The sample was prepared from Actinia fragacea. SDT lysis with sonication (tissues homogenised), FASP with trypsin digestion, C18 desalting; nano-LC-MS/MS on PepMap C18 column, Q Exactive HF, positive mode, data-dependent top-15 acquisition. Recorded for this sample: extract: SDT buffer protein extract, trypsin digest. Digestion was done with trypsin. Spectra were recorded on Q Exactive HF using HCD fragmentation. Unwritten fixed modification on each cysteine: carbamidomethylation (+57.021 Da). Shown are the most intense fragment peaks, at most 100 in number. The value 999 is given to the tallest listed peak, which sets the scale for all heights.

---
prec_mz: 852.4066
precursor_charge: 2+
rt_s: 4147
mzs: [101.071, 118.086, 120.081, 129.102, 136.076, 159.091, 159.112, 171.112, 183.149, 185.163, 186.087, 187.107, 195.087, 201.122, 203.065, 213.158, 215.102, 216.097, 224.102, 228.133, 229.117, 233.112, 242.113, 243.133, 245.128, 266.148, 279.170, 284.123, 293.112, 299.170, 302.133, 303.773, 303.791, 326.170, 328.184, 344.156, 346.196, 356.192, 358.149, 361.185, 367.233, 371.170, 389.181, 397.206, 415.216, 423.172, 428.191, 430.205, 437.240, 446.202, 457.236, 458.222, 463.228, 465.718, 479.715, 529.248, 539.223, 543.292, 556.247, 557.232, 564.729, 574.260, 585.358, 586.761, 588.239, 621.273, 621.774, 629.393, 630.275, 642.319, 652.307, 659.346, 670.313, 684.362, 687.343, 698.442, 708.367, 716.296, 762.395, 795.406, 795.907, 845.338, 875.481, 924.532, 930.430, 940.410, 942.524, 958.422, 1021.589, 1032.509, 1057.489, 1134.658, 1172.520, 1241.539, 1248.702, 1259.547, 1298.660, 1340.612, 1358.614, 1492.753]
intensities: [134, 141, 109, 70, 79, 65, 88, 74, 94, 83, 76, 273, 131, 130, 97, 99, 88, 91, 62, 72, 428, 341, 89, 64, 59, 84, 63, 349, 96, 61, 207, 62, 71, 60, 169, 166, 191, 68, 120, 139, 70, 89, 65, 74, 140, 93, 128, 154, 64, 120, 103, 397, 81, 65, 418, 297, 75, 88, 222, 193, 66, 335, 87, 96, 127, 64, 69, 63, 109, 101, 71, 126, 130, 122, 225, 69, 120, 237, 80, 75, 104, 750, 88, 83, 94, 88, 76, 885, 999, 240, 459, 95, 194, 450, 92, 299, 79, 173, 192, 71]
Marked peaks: 118.086 [y1+ +V]; 233.112 [y2+ +D]; 346.196 [y3+ +L]; 195.087 [b2+ +GH]; 358.149 [b3+ +Y]; 588.239 [b5+ +TE]; 716.296 [b7+ +GA]; 845.338 [b8+ +E]; 423.172 [b8++]; 958.422 [b9+ +L]; 479.715 [b9++]; 1057.489 [b10+ +V]; 529.248 [b10++]; 1172.520 [b11+ +D]; 586.761 [b11++]; 1259.547 [b12+ +S]; 630.275 [b12++]; 1358.614 [b13+ +V]; 215.102 [y2-H2O+]; 328.184 [y3-H2O+]; 940.410 [b9-H2O+]; 1241.539 [b12-H2O+]; 621.273 [b12-H2O++]; 1340.612 [b13-H2O+]; 930.430 [a9+]; 284.123 [internal-VDS-H2O]; 302.133 [internal-VDS]; 415.216 [internal-LVDS]; 136.076 [immonium Y]; 621.774 [b12-H2O++ M+1]
Interpretation: GHYTEGAELVDSVLDV
Confidence: 0.99
Modifications: none
Chemical formula: C74H114N18O28
Mass error: -3.7 ppm
Backbone bonds with an ion: 12 of 15
Cleavage: one end was not made by the enzyme